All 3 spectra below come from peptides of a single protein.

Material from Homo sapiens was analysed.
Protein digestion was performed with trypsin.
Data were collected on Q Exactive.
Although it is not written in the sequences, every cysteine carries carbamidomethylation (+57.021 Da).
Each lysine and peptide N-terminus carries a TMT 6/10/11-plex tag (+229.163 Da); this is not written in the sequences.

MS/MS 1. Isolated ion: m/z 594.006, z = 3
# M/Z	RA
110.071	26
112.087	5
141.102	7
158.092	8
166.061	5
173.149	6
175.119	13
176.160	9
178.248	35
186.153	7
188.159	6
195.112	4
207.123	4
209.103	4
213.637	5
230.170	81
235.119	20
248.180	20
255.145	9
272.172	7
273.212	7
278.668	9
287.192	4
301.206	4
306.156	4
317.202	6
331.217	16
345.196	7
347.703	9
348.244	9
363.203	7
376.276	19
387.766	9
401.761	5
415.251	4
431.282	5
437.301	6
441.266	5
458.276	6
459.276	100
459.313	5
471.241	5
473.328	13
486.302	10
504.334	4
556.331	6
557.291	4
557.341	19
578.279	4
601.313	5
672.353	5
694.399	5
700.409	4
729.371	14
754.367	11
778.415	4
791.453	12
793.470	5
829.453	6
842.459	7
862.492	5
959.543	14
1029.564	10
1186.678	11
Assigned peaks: 175.12 y1 +R, 272.17 y2 +P, 486.30 y4 +TL, 557.34 y5 +A, 694.40 y6 +H, 347.70 y6++, 791.45 y7 +P, 862.49 y8 +A, 959.54 y9 +P, 331.22 b1 +T, 459.28 b2 +Q, 556.33 b3 +P, 158.09 y1-NH3, 255.15 y2-NH3, 441.27 b2-H2O, 431.28 a2, 306.16 APH internal, 363.20 PPPA internal, 110.07 immonium H, 112.09 immonium R-NH3, 230.17 whole tag
Peptide matches:
  TQPPPAPAPHATLPR 0.99

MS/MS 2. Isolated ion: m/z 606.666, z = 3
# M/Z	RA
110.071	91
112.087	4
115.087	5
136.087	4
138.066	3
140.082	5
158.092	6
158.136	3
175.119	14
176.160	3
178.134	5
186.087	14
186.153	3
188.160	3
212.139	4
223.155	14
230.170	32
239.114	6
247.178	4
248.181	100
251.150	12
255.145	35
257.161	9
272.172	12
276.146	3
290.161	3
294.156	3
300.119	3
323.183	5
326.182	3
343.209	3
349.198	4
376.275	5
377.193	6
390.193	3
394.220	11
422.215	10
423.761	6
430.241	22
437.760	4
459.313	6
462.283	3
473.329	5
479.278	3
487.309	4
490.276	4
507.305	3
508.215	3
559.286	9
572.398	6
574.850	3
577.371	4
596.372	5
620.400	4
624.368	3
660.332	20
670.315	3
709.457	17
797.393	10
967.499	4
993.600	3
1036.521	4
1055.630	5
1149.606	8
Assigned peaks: 175.12 y1 +R, 272.17 y2 +P, 343.21 y3 +A, 430.24 y4 +S, 559.29 y5 +E, 660.33 y6 +T, 797.39 y7 +H, 967.50 y9 +GL, 158.09 y1-NH3, 255.15 y2-NH3, 326.18 y3-NH3, 390.19 y7-H2O++, 1036.52 y10-H2O, 1149.61 y11-H2O, 294.16 GVH internal, 110.07 immonium H, 112.09 immonium R-NH3, 230.17 whole tag
Peptide matches:
  AGGVHISGLHTESAPR 0.99

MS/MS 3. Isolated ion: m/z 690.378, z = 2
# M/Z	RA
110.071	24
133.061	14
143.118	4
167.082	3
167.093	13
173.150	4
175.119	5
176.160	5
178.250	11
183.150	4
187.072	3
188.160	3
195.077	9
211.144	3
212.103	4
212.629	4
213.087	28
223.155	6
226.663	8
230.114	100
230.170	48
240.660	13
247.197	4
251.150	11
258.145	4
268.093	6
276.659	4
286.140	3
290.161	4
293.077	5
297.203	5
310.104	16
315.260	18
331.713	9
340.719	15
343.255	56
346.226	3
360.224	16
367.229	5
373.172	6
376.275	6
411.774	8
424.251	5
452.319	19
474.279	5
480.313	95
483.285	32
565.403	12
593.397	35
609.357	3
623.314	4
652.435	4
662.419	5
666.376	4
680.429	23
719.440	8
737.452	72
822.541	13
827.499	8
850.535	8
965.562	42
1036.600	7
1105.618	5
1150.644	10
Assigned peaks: 133.06 y1 +N, 230.11 y2 +P, 343.26 b1 +L, 480.31 b2 +H, 593.40 b3 +L, 680.43 b4 +S, 737.45 b5 +G, 850.54 b6 +I, 965.56 b7 +D, 483.29 b7++, 1036.60 b8 +A, 1150.64 b9 +N, 212.10 y2-H2O, 213.09 y2-NH3, 662.42 b4-H2O, 719.44 b5-H2O, 360.22 b5-H2O++, 474.28 b7-H2O++, 315.26 a1, 452.32 a2, 565.40 a3, 652.44 a4, 822.54 a6, 187.07 DA internal, 223.16 HL-CO internal, 251.15 HL internal, 258.15 LSG internal, 286.14 GID internal, 373.17 SGID internal, 110.07 immonium H, 230.17 whole tag
Peptide matches:
  LHLSGIDANPN 0.99

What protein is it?
Fatty acid synthase (FASN, P49327).